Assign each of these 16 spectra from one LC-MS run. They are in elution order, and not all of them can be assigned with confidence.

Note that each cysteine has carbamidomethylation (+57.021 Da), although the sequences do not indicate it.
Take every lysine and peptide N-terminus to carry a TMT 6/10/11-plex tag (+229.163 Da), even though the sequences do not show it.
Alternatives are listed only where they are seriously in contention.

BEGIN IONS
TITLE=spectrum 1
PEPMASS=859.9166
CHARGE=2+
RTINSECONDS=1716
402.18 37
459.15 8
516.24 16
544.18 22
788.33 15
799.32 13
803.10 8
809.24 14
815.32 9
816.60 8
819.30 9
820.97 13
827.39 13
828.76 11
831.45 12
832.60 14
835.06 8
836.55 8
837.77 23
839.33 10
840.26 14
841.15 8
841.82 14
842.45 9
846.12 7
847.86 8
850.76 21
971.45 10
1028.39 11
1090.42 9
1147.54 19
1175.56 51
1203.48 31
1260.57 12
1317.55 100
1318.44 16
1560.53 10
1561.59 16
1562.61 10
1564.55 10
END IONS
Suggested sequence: GDGGP(+15.99)P(+15.99)GATGFP(+15.99)GAAGR - favoured
What each peak is:
402.18,b2
459.15,b3
516.24,b4
544.18,y6
799.32,b7
831.45,y9-H2O
850.76,precursor-H2O++
971.45,b9
1028.39,b10
1090.42,y12
1147.54,a11
1175.56,b11
1203.48,y13
1260.57,y14
1317.55,y15
1318.44,y15 isotope

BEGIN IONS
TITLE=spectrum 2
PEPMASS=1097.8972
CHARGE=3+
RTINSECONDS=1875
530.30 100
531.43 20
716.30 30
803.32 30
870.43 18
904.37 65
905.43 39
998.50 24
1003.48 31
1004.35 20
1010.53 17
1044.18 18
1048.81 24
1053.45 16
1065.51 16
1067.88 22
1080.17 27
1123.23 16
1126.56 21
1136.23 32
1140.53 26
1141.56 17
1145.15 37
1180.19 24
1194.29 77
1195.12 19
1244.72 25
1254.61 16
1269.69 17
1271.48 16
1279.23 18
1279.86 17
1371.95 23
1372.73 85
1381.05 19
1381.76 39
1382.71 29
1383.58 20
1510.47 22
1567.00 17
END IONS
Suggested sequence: QQQQQQQQQQQQQQQHVTSWPGK isolated at M+1 - probable
Order taken from the database: Q1-Q5, P21-K23
What each peak is:
530.30,y3
531.43,y3 isotope
716.30,y4
803.32,y5
870.43,b5
904.37,y6
905.43,y6 isotope
998.50,b6
1003.48,y7
1004.35,y7 isotope
1126.56,b7
1140.53,y8
1141.56,y8 isotope
1194.29,b17++
1244.72,b18++
1254.61,b8
1279.23,b19-H2O++
1381.05,b20++

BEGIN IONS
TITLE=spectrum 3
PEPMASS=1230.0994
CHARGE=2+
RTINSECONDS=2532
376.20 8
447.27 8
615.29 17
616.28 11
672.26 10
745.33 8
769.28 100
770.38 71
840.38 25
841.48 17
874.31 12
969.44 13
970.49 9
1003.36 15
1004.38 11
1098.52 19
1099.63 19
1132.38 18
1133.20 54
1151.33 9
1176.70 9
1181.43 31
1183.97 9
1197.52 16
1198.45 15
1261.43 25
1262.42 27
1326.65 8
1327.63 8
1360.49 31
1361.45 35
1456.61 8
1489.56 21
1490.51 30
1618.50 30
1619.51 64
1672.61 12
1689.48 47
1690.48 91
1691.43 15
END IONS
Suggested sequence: EEQEEEEEVEEAPGPAAK isolated at M+1 - secure
Order taken from the database: E1-E4, P15-A16
What each peak is:
376.20,y1
447.27,y2
615.29,y4
672.26,y5
745.33,b4
769.28,y6
840.38,y7
874.31,b5
969.44,y8
970.49,y8 isotope
1003.36,b6
1004.38,b6 isotope
1098.52,y9
1132.38,b7
1197.52,y10
1261.43,b8
1326.65,y11
1327.63,y11 isotope
1360.49,b9
1489.56,b10
1618.50,b11
1672.61,b12-NH3
1689.48,b12

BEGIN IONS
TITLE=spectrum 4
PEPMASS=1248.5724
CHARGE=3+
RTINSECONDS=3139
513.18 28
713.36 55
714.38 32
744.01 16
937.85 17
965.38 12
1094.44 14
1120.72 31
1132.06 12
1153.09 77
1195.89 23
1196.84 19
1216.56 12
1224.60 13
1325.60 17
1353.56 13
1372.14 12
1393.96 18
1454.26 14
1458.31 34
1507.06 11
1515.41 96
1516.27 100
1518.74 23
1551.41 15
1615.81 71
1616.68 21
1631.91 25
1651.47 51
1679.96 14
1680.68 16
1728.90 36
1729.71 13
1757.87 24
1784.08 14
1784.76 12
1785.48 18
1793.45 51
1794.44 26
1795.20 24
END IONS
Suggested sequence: GPPPEEEEEEEEEEEEEATKEDAEAPGIR isolated at M+2 - probable
Order taken from the database: G1-P2, P3-E7, A18-D22, A23-E24, A25-I28
What each peak is:
513.18,y5
713.36,y7
714.38,y7 isotope
744.01,y12++
937.85,y15++
965.38,b7
1094.44,b8
1195.89,y19++
1515.41,b22++
1615.81,y13
1616.68,y13 isotope
1679.96,y27++
1784.08,b28++

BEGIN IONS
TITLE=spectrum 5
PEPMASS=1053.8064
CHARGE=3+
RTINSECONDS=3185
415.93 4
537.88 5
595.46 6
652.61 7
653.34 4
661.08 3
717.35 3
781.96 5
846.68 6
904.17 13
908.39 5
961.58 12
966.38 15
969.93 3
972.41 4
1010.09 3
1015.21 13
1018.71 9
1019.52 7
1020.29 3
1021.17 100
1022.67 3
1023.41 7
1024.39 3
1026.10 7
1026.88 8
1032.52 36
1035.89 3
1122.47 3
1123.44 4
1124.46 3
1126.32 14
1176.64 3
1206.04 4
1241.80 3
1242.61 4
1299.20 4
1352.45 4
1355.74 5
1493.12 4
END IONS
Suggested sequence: QKDEDDDEEEDDDVDTMLIM(+15.99)QR isolated at M+1 - favoured; QKDEDDDEEEDDDVDTM(+15.99)LIMQR isolated at M+1 - outside chance
What each peak is under the best match:
415.93,b3++
537.88,b5++
595.46,b6++
717.35,b8++
781.96,b9++
846.68,b10++
904.17,b11++
908.39,y7
961.58,b12++
1010.09,b13-H2O++
1018.71,b13++
1023.41,y8
1024.39,y8 isotope
1122.47,y9
1126.32,b15++
1176.64,b16++
1352.45,y11

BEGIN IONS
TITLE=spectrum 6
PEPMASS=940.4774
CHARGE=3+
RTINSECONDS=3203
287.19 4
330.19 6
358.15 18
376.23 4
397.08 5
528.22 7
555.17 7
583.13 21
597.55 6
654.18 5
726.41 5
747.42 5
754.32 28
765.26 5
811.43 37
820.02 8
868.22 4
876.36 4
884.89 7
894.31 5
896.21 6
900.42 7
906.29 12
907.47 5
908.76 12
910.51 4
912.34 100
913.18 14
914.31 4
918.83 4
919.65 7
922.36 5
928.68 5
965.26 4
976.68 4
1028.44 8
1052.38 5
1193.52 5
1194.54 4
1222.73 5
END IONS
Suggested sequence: EN(+0.98)GVTHPIDYHTTDYVEEIK - outside chance
What each peak is:
358.15,y1-H2O
376.23,y1
597.55,b9++
906.29,b14++
976.68,y14++
1193.52,b9
1194.54,b9 isotope

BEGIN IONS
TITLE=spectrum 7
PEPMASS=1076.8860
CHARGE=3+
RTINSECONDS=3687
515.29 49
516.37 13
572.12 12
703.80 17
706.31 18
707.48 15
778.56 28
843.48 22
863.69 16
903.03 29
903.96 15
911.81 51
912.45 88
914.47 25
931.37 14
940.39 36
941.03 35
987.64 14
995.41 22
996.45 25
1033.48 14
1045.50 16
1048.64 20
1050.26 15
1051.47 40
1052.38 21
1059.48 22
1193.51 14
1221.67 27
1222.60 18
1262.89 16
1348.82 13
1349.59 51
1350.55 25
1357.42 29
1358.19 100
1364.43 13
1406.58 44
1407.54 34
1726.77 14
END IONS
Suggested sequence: GLDGPP(+15.99)GPDGLQGPP(+15.99)GPP(+15.99)GTSSVAHGFLITR - outside chance
What each peak is:
515.29,b3
516.37,b3 isotope
703.80,b13++
706.31,y6
778.56,y15++
843.48,y7
863.69,y17++
903.03,y18-H2O++
912.45,y18++
914.47,y8
940.39,y19++
996.45,y9-NH3 or y20-NH3++
1033.48,b9-H2O
1051.47,b9
1052.38,b9 isotope
1193.51,b24++
1221.67,b11
1222.60,b11 isotope
1348.82,y28-H2O++
1349.59,b12
1350.55,b12 isotope
1364.43,b27++
1406.58,b13
1407.54,b13 isotope

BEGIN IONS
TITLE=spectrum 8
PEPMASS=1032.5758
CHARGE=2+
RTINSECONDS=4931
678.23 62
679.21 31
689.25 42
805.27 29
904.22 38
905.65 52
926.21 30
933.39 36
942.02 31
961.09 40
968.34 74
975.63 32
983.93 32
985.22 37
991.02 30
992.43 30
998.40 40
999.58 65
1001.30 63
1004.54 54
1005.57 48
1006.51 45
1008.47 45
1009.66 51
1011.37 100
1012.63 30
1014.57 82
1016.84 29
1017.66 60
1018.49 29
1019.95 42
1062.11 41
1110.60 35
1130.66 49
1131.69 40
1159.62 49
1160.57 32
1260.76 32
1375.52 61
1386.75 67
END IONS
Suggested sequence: FGEDLLLLEDQNAK isolated at M+1 - uncertain
What each peak is:
678.23,b4
679.21,b4 isotope
689.25,y4
933.39,y6
1017.66,b7
1018.49,b7 isotope
1130.66,b8
1131.69,b8 isotope
1159.62,y8
1160.57,y8 isotope

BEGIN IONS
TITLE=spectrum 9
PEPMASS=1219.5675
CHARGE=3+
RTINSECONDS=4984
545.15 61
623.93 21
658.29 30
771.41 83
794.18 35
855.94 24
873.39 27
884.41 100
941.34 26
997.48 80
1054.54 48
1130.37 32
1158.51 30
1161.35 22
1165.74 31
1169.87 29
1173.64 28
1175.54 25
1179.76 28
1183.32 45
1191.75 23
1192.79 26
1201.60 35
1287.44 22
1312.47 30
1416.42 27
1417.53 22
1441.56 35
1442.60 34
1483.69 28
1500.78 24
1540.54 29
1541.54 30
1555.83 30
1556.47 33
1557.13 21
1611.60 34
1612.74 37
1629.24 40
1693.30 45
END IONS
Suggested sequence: TTIPEEEEEEEEAAEVAVEEELFHQQ(+0.98)GAPR isolated at M+1 - outside chance; TTIPEEEEEEEEAAEVAVEEELFHQ(+0.98)QGAPR isolated at M+1 - outside chance
What each peak is under the best match:
545.15,b3
771.41,b5
794.18,y7
855.94,y15++
873.39,b13++
941.34,y8
1054.54,y9
1158.51,b8
1183.32,y10
1287.44,b9
1312.47,y11
1416.42,b10
1417.53,b10 isotope
1441.56,y12
1442.60,y12 isotope
1540.54,y13
1541.54,y13 isotope
1556.47,y27++
1611.60,y14
1612.74,y28++

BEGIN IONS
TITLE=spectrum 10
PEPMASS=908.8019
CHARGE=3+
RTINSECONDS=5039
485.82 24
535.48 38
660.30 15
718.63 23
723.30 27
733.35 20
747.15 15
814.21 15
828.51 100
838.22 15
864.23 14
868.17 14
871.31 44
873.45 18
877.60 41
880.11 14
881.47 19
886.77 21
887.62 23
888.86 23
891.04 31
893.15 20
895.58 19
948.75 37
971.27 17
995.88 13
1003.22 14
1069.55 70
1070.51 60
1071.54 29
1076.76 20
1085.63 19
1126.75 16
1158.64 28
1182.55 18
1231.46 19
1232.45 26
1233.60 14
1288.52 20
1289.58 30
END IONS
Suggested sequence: MPGDIQVVPIGVGPDVDMQELER isolated at M+1 - favoured; MPGDIQVVPIGVGPDVDMQ(+0.98)ELER - outside chance
What each peak is under the best match:
535.48,b8++
718.63,b12++
723.30,y13++
747.15,b13++
871.31,b6
877.60,y16++
1069.55,b8
1070.51,b8 isotope
1182.55,y22++
1231.46,y10
1288.52,y11

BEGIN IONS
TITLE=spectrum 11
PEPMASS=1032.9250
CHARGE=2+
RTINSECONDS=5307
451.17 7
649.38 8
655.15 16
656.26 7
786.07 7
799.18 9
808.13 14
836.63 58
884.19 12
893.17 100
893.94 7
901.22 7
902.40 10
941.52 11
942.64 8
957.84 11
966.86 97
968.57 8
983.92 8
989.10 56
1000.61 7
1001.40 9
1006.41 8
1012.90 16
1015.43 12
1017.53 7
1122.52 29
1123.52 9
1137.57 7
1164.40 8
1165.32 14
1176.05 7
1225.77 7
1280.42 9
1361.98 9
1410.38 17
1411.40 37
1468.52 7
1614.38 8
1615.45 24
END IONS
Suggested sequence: EESEESEDDMGFGLFD - favoured; EESEESDEDMGFGLFD - outside chance
What each peak is under the best match:
451.17,y4
655.15,y6
656.26,y6 isotope
786.07,y7
901.22,y8
902.40,b6-H2O
1164.40,b8
1410.38,b10
1614.38,b12

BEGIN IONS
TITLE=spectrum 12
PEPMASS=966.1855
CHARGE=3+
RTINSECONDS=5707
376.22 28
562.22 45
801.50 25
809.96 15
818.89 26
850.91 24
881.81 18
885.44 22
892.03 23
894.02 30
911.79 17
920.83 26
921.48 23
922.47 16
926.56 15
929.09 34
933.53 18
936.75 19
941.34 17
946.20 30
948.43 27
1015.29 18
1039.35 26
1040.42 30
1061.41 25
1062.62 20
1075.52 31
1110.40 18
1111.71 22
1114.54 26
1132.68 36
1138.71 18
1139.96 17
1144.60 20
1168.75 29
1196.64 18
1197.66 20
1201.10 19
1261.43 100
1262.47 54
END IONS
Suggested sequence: none found

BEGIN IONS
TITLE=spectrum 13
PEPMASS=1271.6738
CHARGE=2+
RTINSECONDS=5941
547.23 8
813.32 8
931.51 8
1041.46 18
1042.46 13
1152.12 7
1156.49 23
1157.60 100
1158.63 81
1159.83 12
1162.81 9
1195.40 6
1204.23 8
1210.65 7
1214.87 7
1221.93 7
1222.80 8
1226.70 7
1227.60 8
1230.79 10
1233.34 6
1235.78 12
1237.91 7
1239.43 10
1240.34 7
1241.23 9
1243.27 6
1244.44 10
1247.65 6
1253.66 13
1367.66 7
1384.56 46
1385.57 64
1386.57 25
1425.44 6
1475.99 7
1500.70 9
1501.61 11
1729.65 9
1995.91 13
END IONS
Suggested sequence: QLENVLDDLDPESALLPAGFR isolated at M+1 - probable
Order taken from the database: Q1-V5, L6-D7, L9-D10, P11-E12, S13-L16, P17-R21
What each peak is:
547.23,y5
813.32,b5
931.51,y9
1041.46,b7
1042.46,b7 isotope
1156.49,b8
1157.60,y11
1158.63,y11 isotope
1384.56,b10
1385.57,y13
1386.57,y13 isotope
1500.70,y14

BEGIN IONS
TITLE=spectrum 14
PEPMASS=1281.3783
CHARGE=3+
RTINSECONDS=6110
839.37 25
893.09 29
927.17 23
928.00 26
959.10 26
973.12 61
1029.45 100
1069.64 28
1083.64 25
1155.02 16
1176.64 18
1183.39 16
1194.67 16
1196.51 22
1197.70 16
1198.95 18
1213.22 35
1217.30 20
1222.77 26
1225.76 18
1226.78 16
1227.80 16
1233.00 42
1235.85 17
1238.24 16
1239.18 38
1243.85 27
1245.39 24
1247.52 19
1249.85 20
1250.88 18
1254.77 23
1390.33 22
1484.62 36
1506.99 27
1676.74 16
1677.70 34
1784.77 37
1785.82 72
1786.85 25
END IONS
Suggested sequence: no reliable match

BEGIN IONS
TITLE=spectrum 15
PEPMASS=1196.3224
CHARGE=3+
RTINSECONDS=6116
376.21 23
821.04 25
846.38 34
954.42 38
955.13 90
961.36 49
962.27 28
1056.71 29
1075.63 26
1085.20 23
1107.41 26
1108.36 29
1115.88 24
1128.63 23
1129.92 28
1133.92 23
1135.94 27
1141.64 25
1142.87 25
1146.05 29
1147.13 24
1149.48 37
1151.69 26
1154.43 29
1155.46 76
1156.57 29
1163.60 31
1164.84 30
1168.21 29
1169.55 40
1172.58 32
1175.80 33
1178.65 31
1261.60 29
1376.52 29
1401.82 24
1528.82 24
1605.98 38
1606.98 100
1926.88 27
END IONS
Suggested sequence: NALLQSNLSQTQLATIWTLADIDGDGQLK isolated at M+1 - uncertain
What each peak is:
376.21,y1
821.04,b13++
846.38,y6
954.42,b16-H2O++
961.36,y7
962.27,y7 isotope
1056.71,b17++
1085.20,y18-H2O++
1107.41,b18++
1135.94,y19-H2O++ or y19-NH3++
1163.60,b19++
1172.58,y9-NH3
1605.98,b28++

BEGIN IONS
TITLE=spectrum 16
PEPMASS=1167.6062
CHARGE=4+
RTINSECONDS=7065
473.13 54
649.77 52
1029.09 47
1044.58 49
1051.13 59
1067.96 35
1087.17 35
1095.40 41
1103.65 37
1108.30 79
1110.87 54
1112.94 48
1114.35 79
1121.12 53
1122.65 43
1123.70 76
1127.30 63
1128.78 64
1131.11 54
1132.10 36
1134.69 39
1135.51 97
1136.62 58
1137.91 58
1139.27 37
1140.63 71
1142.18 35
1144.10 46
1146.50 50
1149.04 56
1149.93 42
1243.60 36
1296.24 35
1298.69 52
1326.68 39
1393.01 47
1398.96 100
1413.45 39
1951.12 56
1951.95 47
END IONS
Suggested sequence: THLYTLILNPDNSFEILVDQAVVNSGNLLNDM(+15.99)TPPVNPSR isolated at M+1 - uncertain; THLYTLILNPDNSFEILVDQAVVNSGNLLNDMTP(+15.99)PVNPSR isolated at M+1 - outside chance; THLYTLILNPDNSFEILVDQAVVNSGNLLNDMTPP(+15.99)VNPSR isolated at M+1 - outside chance
What each peak is under the best match:
473.13,y4
1051.13,b16++
1243.60,y11
1298.69,b9
1413.45,b23++
1951.12,b33++

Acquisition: Derived from Sus scrofa domesticus. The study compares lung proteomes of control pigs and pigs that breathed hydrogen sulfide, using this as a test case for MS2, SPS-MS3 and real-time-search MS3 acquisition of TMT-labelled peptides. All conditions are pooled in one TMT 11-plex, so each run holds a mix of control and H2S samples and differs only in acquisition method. Experimental condition: material: lung tissue; tmt mix: control and hydrogen sulfide inhalation lung samples; fraction: fraction 4. Protein cleavage by trypsin. Peptides were fragmented with CID and the spectra were recorded on Orbitrap Fusion Lumos. Fragment tolerance: 0.5 m/z.